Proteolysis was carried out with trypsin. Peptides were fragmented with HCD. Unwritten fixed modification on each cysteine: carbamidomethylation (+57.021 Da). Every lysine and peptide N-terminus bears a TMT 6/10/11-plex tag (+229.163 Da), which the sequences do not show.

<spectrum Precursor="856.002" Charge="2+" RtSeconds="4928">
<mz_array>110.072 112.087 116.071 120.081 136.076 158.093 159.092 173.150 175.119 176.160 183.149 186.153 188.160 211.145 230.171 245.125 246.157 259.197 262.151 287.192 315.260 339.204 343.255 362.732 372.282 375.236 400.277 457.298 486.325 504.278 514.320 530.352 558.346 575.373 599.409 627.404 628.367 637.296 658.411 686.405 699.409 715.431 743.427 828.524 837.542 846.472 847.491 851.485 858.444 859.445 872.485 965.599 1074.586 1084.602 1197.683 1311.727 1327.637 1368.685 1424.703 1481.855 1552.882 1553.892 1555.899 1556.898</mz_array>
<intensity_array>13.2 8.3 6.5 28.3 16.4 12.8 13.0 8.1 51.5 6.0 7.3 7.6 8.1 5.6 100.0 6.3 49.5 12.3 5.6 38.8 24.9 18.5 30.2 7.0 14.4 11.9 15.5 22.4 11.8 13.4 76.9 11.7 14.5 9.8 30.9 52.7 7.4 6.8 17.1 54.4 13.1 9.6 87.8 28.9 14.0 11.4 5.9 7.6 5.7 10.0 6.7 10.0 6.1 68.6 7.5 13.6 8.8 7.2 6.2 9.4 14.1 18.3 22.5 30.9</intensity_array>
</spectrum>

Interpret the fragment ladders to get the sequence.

The precursor at m/z 856.002 with charge 2+ has a neutral mass of 1709.989 Da.

The y series goes from the C-terminus, and its starting value is water plus a proton (19.018):
y1 175.119: +156.101 = R
y2 262.151: +87.032 = S
y3 375.236: +113.085 = L/I
y4 504.278: +129.042 = E
y? 1084.602: +580.324 = residues left unassigned
y? 1197.683: +113.081 = L/I
y? 1311.727: +114.044 = N
From the final y ion to the full peptide (MH+): 399.27 = a gap consistent with A + V, or G + L/I, after taking off the terminal +229.16

b series, N-terminal residue first, counted from a proton (1.007):
b1 287.192: +286.185 = G with the terminal +229.16
b2 400.277: +113.085 = L/I
b3 514.320: +114.043 = N
b4 627.404: +113.084 = L/I
b6 837.542: +210.138 = a gap consistent with L/I + P
b7 965.599: +128.057 = Q

From b 965.599, y 504.278 and the neutral mass: 242.13 = a gap consistent with E + L/I

These steps get as far as GLNL[210.138]Q[242.13]ELSR, leaving the gaps open. Any L could be I.

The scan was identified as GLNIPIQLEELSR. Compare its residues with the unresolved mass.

PI accounts for the 210.138 gap (calc. 210.137).
LE accounts for the 242.13 gap (calc. 242.127).
The whole peptide comes to 1709.988 Da, against 1709.989 measured.

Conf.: 0.99
Labelled peaks:
112.087: imm R-NH3
158.093: y1-NH3
175.119: y1
230.171: whole tag
245.125: y2-NH3
259.197: a1
262.151: y2
287.192: b1
339.204: internal PIQ
372.282: a2
375.236: y3
400.277: b2
486.325: a3
504.278: y4
514.320: b3
599.409: a4
627.404: b4
837.542: b6
847.491: precursor-NH3 2+
965.599: b7
1084.602: y9
1197.683: y10
1311.727: y11